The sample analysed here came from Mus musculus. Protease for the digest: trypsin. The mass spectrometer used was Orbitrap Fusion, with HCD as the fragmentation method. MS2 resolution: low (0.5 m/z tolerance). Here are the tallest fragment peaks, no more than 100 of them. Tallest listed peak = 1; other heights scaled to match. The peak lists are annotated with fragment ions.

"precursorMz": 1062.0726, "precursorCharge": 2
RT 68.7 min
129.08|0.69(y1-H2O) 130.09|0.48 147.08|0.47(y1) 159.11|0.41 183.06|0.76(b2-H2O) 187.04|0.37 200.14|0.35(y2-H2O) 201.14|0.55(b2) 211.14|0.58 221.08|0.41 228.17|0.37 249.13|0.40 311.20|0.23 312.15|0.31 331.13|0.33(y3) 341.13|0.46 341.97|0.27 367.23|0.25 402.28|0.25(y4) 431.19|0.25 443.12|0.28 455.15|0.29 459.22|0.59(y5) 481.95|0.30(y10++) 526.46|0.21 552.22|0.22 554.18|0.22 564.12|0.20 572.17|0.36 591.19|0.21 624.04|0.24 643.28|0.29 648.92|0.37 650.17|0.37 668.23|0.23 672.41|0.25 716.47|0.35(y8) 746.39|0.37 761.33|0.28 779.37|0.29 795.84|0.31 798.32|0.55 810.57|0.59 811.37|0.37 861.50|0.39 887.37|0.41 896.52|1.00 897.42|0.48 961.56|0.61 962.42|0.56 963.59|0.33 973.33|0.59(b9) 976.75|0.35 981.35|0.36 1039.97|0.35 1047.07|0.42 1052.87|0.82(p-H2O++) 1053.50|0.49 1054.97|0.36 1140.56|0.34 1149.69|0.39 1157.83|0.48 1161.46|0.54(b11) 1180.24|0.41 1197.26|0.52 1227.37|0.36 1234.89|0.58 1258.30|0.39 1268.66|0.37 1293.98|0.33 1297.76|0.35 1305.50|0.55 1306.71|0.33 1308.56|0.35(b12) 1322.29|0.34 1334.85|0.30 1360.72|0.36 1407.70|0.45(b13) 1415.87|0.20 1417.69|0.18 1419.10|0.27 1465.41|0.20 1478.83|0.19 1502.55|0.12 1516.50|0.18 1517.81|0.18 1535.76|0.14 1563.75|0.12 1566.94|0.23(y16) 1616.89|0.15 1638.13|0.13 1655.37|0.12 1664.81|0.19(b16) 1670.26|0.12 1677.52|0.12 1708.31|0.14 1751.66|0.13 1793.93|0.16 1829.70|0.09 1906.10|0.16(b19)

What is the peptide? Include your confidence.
{"SLAERLTSDTSFVGTVGALAK": "confident, 99%"}

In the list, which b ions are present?
b2, b9, b11, b12, b13, b16 and b19.

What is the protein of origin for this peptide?
Testis-specific Y-encoded-like protein 5 (Tspyl5, Q69ZB3), residues 105 to 125.

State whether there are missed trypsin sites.
1 altogether: after R5.

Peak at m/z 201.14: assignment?
Assignment for m/z 201.14: b2, i.e. the first 2 residues (SL), charge 1+.